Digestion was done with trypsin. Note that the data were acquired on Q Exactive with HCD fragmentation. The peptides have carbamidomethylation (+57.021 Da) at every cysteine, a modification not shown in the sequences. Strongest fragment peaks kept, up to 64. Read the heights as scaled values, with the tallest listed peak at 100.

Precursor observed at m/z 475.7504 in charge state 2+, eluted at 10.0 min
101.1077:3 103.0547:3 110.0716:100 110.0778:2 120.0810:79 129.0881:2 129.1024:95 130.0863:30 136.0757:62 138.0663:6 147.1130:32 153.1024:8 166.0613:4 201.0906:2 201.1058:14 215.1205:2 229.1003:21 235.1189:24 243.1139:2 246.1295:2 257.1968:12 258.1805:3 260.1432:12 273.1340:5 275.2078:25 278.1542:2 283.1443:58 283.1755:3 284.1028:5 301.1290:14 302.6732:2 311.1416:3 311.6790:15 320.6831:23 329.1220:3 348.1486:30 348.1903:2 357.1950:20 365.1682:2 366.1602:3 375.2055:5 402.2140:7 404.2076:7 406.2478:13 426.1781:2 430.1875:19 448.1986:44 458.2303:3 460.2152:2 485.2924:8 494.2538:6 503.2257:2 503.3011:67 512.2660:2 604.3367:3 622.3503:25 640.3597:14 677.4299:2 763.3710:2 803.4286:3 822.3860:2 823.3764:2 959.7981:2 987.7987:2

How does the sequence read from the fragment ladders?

For precursor m/z 475.7504 and charge 2+: neutral mass 949.486 Da.

The y series is read from the C-terminus and starts from water plus a proton (19.018):
y1 147.1130: +128.0952 = K
y2 275.2078: +128.0948 = K
y3 406.2478: +131.0400 = M
y4 503.3011: +97.0533 = P
y5 640.3597: +137.0586 = H
y6 803.4286: +163.0689 = Y
Difference between MH+ and the last y ion: 147.06 = F

b ladder (N-terminus first), start = proton (1.007):
b2 311.1416: +310.1343 = possibly F + Y
b3 448.1986: +137.0570 = H

Result: FYHPMKK, 949.484 Da (calculated).

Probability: 99%
What each peak is:
- 101.1077: immonium K
- 110.0716: immonium H
- 120.0810: immonium F
- 129.1024: y1-H2O
- 130.0863: y1-NH3
- 136.0757: immonium Y
- 147.1130: y1
- 201.1058: internal-PM-CO
- 229.1003: internal-PM
- 235.1189: internal-HP
- 257.1968: y2-H2O
- 258.1805: y2-NH3
- 260.1432: internal-MK
- 273.1340: internal-YH-CO
- 275.2078: y2
- 283.1443: a2
- 301.1290: internal-YH
- 311.1416: b2
- 320.6831: y5^2
- 357.1950: internal-PMK
- 366.1602: internal-HPM
- 402.2140: y6^2
- 406.2478: y3
- 430.1875: b3-H2O
- 448.1986: b3
- 485.2924: y4-H2O
- 494.2538: internal-HPMK
- 503.3011: y4
- 640.3597: y5
- 803.4286: y6